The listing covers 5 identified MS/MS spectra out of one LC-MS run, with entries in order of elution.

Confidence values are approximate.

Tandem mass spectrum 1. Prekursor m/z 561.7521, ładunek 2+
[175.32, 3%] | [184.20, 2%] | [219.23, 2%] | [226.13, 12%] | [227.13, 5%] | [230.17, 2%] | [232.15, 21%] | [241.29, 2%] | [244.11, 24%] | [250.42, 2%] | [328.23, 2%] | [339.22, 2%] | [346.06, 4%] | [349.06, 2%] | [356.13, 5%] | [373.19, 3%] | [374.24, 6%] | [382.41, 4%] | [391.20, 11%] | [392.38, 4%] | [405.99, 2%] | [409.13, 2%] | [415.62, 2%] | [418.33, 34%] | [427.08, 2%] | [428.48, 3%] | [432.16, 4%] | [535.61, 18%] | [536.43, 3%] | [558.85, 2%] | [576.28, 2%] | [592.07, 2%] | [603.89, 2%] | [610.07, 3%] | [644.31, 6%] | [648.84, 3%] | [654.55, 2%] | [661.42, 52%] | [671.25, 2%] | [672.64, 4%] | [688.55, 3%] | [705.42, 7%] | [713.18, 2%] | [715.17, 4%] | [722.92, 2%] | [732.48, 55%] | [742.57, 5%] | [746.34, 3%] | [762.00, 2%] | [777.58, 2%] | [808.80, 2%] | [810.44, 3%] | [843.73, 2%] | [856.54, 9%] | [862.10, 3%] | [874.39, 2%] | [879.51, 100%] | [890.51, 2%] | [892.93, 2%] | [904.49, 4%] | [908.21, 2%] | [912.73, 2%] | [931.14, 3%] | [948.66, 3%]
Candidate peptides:
1. DQFANEWGR, confident
Error: +0.6 ppm; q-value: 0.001; Source protein: Serum amyloid A-3 protein (Saa3, P04918); Protein's organism: Mus musculus; Precursor neutral mass: 1121.490 Da
Assigned peaks: {"y1": 175.32, "b2-H2O": 226.13, "y2": 232.15, "b2": 244.11, "b3-H2O": 373.19, "b3-NH3": 374.24, "b3": 391.20, "b3 13C": 392.38, "y3": 418.33, "y5-NH3": 644.31, "y5": 661.42, "b6": 705.42, "y6": 732.48, "b7-NH3": 874.39, "y7": 879.51}

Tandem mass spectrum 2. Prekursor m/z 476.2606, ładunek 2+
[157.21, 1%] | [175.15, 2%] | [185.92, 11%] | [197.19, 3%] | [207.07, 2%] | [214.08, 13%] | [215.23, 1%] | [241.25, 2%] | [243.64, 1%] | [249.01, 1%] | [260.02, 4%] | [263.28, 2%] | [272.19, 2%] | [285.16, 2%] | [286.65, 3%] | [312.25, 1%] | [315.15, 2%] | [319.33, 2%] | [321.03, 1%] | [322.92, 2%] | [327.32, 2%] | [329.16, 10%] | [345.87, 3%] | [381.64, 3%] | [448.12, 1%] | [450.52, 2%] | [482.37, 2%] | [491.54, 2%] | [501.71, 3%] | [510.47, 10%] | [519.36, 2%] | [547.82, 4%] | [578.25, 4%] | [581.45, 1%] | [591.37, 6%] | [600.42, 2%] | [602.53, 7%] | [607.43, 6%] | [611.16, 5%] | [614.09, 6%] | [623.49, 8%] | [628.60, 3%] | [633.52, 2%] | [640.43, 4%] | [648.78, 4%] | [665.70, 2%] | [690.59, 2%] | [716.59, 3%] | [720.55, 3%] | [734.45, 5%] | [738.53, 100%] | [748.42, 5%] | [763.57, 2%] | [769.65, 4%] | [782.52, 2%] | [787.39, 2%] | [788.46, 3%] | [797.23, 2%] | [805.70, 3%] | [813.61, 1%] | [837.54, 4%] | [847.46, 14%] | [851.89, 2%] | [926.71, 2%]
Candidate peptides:
1. NVDISYLK, confident
Error: -0.7 ppm; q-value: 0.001; Source protein: Cathepsin B (Ctsb, P10605); Protein's organism: Mus musculus; Precursor neutral mass: 950.507 Da
Assigned peaks: {"a2": 185.92, "b2-NH3": 197.19, "b2": 214.08, "b3": 329.16, "y4": 510.47, "y5": 623.49, "y6-H2O": 720.55, "y6": 738.53, "b7-NH3": 788.46, "y7": 837.54}

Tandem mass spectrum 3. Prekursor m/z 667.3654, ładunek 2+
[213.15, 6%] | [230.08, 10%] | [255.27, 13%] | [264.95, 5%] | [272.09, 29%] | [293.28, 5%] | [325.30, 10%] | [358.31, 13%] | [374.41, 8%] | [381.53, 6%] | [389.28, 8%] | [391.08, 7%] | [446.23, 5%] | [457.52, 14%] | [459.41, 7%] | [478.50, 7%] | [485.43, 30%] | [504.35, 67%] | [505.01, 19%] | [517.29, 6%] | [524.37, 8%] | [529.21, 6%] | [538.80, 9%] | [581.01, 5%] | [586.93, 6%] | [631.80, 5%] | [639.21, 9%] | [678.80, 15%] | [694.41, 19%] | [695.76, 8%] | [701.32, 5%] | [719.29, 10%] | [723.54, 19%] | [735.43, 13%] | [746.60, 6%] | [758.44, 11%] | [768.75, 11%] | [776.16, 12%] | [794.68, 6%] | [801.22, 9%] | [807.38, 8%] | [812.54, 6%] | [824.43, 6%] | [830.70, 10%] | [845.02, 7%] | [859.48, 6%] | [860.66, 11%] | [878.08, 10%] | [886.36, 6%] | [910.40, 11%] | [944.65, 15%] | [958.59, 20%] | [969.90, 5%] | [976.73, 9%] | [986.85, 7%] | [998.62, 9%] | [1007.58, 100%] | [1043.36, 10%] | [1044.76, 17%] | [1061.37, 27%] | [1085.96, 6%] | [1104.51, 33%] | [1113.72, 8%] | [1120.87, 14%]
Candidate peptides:
1. M(+15.99)LITIMGTVKPN, fairly confident
Error: +1.3 ppm; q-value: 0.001; Source protein: Galectin-3 (Lgals3, P16110); Protein's organism: Mus musculus; Precursor neutral mass: 1332.716 Da
Assigned peaks: {"y2-NH3": 213.15, "y2": 230.08, "y3": 358.31, "b6-H2O": 701.32, "b6": 719.29, "b7-H2O": 758.44, "b9-H2O": 958.59, "b10": 1104.51}

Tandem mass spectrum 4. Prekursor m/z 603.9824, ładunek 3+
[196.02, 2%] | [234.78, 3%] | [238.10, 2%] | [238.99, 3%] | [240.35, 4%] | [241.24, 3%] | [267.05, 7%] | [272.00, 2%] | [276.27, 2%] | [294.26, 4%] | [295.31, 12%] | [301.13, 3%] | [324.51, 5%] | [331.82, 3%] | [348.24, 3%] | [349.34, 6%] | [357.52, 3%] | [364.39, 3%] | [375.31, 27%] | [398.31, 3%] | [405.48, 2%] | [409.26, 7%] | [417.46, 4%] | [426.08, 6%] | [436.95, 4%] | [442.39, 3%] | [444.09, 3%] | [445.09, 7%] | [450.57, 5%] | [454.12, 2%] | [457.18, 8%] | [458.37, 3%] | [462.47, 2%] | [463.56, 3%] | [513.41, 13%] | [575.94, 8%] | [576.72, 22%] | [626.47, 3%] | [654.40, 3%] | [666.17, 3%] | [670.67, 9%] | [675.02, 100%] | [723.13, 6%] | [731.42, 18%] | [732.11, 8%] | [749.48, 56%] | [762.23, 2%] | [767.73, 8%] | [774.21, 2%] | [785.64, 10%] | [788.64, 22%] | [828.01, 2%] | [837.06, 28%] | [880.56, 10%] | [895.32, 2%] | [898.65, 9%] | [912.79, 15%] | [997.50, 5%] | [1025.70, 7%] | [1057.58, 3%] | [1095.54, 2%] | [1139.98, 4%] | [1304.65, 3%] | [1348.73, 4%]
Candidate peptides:
1. M(+15.99)SNIPLLLYPQDHPR, confident
Error: +0.6 ppm; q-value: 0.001; Source protein: Prosaposin (Psap, Q61207); Protein's organism: Mus musculus; Precursor neutral mass: 1808.925 Da
Assigned peaks: {"b3": 349.34, "y6 2+": 375.31, "y3": 409.26, "b4": 462.47, "y8 2+": 513.41, "y10 2+": 626.47, "b6-H2O": 654.40, "y11 2+": 675.02, "y6-H2O or y12 2+": 731.42, "y6": 749.48, "b7": 785.64, "y13 2+": 788.64, "b8-H2O": 880.56, "b8": 898.65, "y7": 912.79, "y8": 1025.70}

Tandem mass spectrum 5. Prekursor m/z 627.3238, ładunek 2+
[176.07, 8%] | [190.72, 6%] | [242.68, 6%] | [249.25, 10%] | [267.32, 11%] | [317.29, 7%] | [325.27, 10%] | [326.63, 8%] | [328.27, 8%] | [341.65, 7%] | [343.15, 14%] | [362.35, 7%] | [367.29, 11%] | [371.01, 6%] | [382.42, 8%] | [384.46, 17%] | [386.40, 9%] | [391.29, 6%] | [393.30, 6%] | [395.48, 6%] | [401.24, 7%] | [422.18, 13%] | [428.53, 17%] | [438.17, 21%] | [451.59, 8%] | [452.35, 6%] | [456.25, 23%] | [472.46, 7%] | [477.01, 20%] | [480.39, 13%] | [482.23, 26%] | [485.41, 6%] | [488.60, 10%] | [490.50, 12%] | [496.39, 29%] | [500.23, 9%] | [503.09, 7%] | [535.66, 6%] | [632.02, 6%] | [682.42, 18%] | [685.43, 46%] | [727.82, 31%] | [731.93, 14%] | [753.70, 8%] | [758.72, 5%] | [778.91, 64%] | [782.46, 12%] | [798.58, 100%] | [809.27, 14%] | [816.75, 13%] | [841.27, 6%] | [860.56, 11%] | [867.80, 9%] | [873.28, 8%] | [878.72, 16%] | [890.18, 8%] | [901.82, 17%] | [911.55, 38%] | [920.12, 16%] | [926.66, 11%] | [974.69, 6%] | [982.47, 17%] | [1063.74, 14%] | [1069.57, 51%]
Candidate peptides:
1. ALSAILDIEHGD, confident
Error: +2.5 ppm; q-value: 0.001; Source protein: Platelet-activating factor acetylhydrolase (Pla2g7, Q60963); Protein's organism: Mus musculus; Precursor neutral mass: 1252.633 Da
Assigned peaks: {"b4-H2O": 325.27, "y3": 328.27, "b4": 343.15, "b5-H2O": 438.17, "b5 or y8 2+": 456.25, "y6": 685.43, "y7": 798.58, "y8": 911.55, "b9": 926.66, "y9": 982.47, "b10": 1063.74, "y10": 1069.57}

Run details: Sample from Mus musculus. Conditions of this sample: material: culture supernatant (secretome). The digest was prepared with trypsin. Tandem mass spectra were obtained on Q Exactive. Low-resolution MS/MS; allow 0.5 m/z on fragment masses.